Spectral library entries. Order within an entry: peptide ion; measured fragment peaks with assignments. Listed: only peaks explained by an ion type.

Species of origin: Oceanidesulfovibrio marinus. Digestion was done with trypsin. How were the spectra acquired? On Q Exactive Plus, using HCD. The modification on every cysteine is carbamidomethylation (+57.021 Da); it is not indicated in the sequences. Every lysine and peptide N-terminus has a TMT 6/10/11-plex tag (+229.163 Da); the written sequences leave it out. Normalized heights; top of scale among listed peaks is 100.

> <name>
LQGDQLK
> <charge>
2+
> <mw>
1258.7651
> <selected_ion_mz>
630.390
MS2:
(230.170, 100) "whole tag"
(315.259, 22) "a1+"
(343.253, 51) "b1+"
(376.275, 49) "y1+"
(471.312, 19) "b2+"
(489.360, 10) "y2+"
(617.418, 36) "y3+"
(621.877, 21) "p-NH3++"
(643.359, 41) "b4+"
(789.468, 14) "y5+"
(917.525, 16) "y6+"
P(correct): 0.98

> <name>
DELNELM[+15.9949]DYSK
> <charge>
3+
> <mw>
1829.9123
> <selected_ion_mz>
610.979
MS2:
(102.055, 15) "E immonium"
(136.075, 26) "Y immonium"
(230.170, 20) "whole tag"
(244.092, 9) "internal NE"
(263.069, 21) "internal M[+15.9949]D"
(345.196, 7) "b1+"
(376.153, 6) "internal LM[+15.9949]D"
(376.275, 38) "y1+"
(426.132, 5) "internal M[+15.9949]DY"
(463.307, 100) "y2+"
(474.239, 23) "b2+"
(587.323, 24) "b3+"
(626.370, 40) "y3+"
(701.366, 41) "b4+"
(741.397, 42) "y4+"
(802.416, 10) "a5+"
(824.435, 17) "y5-CH4SO+"
(830.409, 77) "b5+"
(888.431, 13) "y5+"
(943.491, 20) "b6+"
P(correct): 0.99

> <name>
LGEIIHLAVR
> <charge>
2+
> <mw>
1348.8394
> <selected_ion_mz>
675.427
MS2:
(102.055, 13) "E immonium"
(110.071, 100) "H immonium"
(175.119, 77) "y1+"
(230.170, 68) "whole tag"
(315.259, 15) "a1+"
(343.253, 22) "b1+"
(446.776, 25) "b6++"
(529.318, 16) "b3+"
(538.837, 18) "b8++"
(666.915, 12) "p-NH3++"
(755.487, 13) "b5+"
(1007.598, 19) "y9+"
P(correct): 0.99

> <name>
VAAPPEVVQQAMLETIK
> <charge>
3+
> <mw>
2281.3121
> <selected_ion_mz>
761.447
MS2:
(230.170, 25) "whole tag"
(328.161, 10) "internal QQA"
(376.275, 100) "y1+"
(471.312, 40) "b3+"
(489.359, 32) "y2+"
(590.407, 41) "y3+"
(719.449, 38) "y4+"
(794.460, 37) "b6+"
(832.533, 25) "y5+"
(893.528, 36) "b7+"
(963.573, 18) "y6+"
(992.596, 31) "b8+"
(1034.610, 13) "y7+"
P(correct): 0.99